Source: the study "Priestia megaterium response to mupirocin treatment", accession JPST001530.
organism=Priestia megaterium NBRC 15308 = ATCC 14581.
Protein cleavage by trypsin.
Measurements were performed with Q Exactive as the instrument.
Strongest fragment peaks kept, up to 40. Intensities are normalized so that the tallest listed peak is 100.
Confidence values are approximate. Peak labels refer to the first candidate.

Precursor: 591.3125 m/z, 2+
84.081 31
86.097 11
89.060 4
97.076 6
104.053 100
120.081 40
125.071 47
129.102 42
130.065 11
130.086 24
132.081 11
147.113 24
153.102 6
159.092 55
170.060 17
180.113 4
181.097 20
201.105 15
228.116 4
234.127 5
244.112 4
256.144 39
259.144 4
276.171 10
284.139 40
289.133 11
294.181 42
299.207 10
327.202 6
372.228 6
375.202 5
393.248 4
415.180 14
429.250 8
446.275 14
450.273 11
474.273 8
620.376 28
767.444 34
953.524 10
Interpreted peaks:
| m/z | ion |
|---|---|
| 147.113 | y1 +K |
| 294.181 | y2 +F |
| 393.248 | y3 +V |
| 450.273 | y4 +G |
| 620.376 | y6 +GL |
| 767.444 | y7 +F |
| 953.524 | y8 +W |
| 415.180 | b3 +MPW |
| 129.102 | y1-H2O |
| 130.086 | y1-NH3 |
| 276.171 | y2-H2O |
| 201.105 | a2 |
| 256.144 | int. PW-CO |
| 284.139 | int. PW |
| 327.202 | int. GLGV |
| 375.202 | int. FGLG |
| 84.081 | Imm-K-NH3 |
| 86.097 | Imm-L/I |
| 104.053 | Imm-M |
| 120.081 | Imm-F |
| 159.092 | Imm-W |
Call: MPWFGLGVFK (0.99)
Elemental formula: C60H84N12O11S; Theoretical neutral mass: 1180.6103 Da; Precursor error: +0.1 ppm; Backbone bonds with an ion: 7 of 9; From protein: NADP-dependent oxidoreductase domain-containing protein (BG04_3350, A0A0B6AZN2); Position in protein: 17-26; Protein's organism: Priestia megaterium